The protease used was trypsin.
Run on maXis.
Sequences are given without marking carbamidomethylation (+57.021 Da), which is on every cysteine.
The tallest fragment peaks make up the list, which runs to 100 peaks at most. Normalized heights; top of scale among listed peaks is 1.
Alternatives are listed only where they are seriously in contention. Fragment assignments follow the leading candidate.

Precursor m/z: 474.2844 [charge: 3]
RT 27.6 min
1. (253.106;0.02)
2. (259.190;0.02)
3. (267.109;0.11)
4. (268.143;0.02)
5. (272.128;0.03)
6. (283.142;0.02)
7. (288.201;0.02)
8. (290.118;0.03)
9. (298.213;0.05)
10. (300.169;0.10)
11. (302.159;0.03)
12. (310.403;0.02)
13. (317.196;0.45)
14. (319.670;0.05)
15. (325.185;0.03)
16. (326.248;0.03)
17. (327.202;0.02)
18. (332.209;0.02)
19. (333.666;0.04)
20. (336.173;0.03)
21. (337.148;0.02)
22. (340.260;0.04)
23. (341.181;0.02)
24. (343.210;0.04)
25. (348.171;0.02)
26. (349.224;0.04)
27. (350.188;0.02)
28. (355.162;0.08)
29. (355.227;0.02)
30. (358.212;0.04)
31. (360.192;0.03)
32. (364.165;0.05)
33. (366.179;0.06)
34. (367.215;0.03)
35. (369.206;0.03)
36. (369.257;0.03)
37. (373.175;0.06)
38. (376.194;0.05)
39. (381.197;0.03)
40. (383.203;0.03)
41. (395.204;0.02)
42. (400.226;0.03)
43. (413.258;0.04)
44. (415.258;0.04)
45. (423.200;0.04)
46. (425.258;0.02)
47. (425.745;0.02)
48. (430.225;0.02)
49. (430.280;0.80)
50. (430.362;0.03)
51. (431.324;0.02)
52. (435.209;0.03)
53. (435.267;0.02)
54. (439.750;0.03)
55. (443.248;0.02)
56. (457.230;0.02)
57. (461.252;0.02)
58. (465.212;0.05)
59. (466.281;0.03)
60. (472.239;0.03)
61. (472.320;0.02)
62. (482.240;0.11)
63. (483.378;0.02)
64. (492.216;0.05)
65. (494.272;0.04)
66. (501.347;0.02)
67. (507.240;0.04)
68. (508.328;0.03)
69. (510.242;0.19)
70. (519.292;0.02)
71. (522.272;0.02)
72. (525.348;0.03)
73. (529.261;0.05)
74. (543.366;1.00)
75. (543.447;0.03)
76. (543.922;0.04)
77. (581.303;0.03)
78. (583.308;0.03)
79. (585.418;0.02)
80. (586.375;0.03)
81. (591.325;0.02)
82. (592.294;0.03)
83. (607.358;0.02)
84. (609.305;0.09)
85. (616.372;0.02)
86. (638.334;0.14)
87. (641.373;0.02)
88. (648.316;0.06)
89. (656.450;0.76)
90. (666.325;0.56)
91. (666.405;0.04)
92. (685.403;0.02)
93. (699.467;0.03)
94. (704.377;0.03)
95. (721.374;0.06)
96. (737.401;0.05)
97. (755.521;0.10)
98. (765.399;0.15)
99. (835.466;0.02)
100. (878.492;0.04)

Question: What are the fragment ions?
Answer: y3 = 317.196 | y4 = 430.280 | y5 = 543.366 | y6 = 656.450 | y7 = 755.521 | b3 = 272.128 | b4 = 400.226 | b5 = 529.261 | b6 = 666.325 | b6^2 = 333.666 | b7 = 765.399 | b7^2 = 383.203 | b8 = 878.492 | b8^2 = 439.750 | y3-17 = 300.169 | y4-17 = 413.258 | b6-18 = 648.316 | a6 = 638.334 | a7 = 737.401 | int(LLA) = 298.213 | int(VLL) = 326.248 | int(EHV-18) = 348.171 | int(DKE-18) = 355.162 | int(EHV) = 366.179 | int(DKE) = 373.175 | int(KEH) = 395.204

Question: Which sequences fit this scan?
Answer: GVDKEHVLLLAAR [confident, 99%]